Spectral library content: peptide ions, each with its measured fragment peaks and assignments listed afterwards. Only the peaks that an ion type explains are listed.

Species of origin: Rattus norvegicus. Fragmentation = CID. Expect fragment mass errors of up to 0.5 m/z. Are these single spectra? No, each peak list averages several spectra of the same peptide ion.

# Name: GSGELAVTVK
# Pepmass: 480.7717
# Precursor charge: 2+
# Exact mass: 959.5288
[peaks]
246.20  2 y2
313.10  3 b4-H2O
331.10  7 b4
347.20  20 y3
426.20  5 b5-H2O
427.20  1 b5-H2O isotope
444.20  11 b5
446.30  15 y4
447.30  3 y4 isotope
452.20  2 y9²⁺
471.90  100 prec-H2O²⁺
497.20  6 b6-H2O
498.30  1 b6-H2O isotope
515.20  8 b6
516.30  2 b6 isotope
517.30  20 y5
518.40  4 y5 isotope
596.30  8 b7-H2O
597.40  3 b7-H2O isotope
614.30  14 b7
615.30  4 b7 isotope
630.40  19 y6
631.40  5 y6 isotope
715.30  3 b8
759.40  3 y7
760.50  1 y7 isotope
796.30  3 b9-H2O
797.30  1 b9-H2O isotope
816.40  12 y8
817.40  4 y8 isotope
$$$$
Probability correct: 99%

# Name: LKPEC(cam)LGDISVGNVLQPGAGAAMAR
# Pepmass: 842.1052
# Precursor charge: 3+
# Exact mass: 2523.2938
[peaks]
448.30  2 y4
576.30  7 y6
577.40  2 y6 isotope
647.40  2 y7
704.40  5 y8
705.50  2 y8 isotope
741.70  9 b14²⁺ or y16-NH3²⁺
750.00  3 y16²⁺
780.40  3 b7-H2O
798.60  9 b15²⁺ or b7
801.40  100 y9
802.40  37 y9 isotope
806.40  9 y17²⁺
862.70  5 b16²⁺
913.40  7 b8
914.50  3 b8 isotope
929.40  24 y10
930.50  11 y10 isotope
939.50  3 b18²⁺
1026.60  5 b9
1027.50  2 b9 isotope
1042.50  22 y11
1043.50  11 y11 isotope
1113.50  2 b10
1142.30  9 y23²⁺
1212.50  3 b11
1213.50  2 b11 isotope
1312.70  2 y14
1595.70  3 b15
1596.80  2 b15 isotope
1723.80  3 b16
1724.80  3 b16 isotope
$$$$
Probability correct: 99%

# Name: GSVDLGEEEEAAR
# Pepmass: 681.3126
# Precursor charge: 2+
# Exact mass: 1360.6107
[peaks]
246.20  6 y2
317.30  8 y3
341.10  2 b4-H2O
359.10  5 b4
444.30  3 a5
446.30  13 y4
447.30  3 y4 isotope
454.30  16 b5-H2O
455.30  4 b5-H2O isotope
472.20  22 b5
473.30  4 b5 isotope
511.30  3 b6-H2O
529.20  4 b6
575.30  15 y5
576.30  5 y5 isotope
609.50  15 y11²⁺
640.30  5 b7-H2O
658.30  14 b7
672.50  37 prec-H2O²⁺
704.30  26 y6
705.40  7 y6 isotope
769.30  5 b8-H2O
787.30  7 b8
788.40  4 b8 isotope
815.40  4 y7-H2O
833.30  16 y7
834.40  5 y7 isotope
872.30  4 y8-H2O
890.30  100 y8
891.40  38 y8 isotope
898.30  5 b9-H2O
916.30  7 b9
917.30  3 b9 isotope
1003.40  20 y9
1004.50  9 y9 isotope
1027.30  3 b10-H2O
1045.30  7 b10
1046.30  3 b10 isotope
1118.40  16 y10
1119.50  9 y10 isotope
1169.40  6 b12-H2O
1170.40  2 b12-H2O isotope
1187.40  8 b12
1188.40  6 b12 isotope
$$$$
Probability correct: 99%